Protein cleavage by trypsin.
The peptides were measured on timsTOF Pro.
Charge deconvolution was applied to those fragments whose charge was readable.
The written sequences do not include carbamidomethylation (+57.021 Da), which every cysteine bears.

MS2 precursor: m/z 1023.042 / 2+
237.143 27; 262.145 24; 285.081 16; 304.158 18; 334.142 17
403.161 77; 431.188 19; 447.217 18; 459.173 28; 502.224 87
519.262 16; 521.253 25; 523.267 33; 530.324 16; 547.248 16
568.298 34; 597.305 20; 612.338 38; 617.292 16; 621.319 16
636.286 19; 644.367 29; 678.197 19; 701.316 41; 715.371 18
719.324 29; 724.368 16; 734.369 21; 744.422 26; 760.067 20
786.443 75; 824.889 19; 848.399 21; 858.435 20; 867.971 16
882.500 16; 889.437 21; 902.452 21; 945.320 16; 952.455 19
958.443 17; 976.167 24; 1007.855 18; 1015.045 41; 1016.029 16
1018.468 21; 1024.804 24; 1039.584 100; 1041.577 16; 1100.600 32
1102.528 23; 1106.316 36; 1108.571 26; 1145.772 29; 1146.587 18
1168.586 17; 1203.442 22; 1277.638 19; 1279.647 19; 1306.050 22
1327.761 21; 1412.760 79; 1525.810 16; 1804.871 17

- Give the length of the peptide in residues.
  Length: 19 residues.

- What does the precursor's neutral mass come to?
  Using (m/z − 1.00728) × 2, the mass is 2044.069 Da.

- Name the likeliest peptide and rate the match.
  DFASVLTNASPQAVNLLER
Assignment confidence: very high, 99%
Close rivals: none found

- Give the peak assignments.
  304.16 [y2], 530.32 [y4], 644.37 [y5], 1039.58 [y9], 1412.76 [y13], 1525.81 [y14], 334.14 [b3], 734.37 [b7], 848.40 [b8], 403.16 [b4-H2O], 502.22 [b5-H2O]

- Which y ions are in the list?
  y2, y4, y5, y9, y13 and y14.

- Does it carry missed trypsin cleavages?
  Zero.

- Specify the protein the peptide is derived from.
  Mitogen-activated protein kinase 12 (Mapk12, O08911), residues 272 to 290.